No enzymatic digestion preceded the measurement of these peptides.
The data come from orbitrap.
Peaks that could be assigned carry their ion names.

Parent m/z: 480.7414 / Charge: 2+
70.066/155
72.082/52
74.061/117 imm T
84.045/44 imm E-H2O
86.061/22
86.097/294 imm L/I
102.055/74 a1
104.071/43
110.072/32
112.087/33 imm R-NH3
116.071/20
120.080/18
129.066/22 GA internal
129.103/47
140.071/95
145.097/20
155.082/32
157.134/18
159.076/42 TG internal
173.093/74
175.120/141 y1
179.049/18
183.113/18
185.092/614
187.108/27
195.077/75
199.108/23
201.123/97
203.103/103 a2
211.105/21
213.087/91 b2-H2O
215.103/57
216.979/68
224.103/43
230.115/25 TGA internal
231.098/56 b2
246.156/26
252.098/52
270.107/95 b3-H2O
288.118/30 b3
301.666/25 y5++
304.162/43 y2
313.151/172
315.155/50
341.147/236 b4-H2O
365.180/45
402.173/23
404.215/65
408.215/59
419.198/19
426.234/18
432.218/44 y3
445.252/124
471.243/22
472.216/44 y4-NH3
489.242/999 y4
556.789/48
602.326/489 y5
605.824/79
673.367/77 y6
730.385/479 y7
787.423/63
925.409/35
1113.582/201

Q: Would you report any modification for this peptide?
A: Modifications to report: none.

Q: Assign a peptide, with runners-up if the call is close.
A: {"ETGAIGQER": 0.99}

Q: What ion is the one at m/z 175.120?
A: The peak at m/z 175.120 belongs to y1, i.e. the last residue (R), charge 1+.

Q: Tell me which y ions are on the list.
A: y1, y2, y3, y4, y5, y6 and y7.

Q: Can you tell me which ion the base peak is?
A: That peak, m/z 489.242, is y4: the last 4 residues (GQER), charge 1+.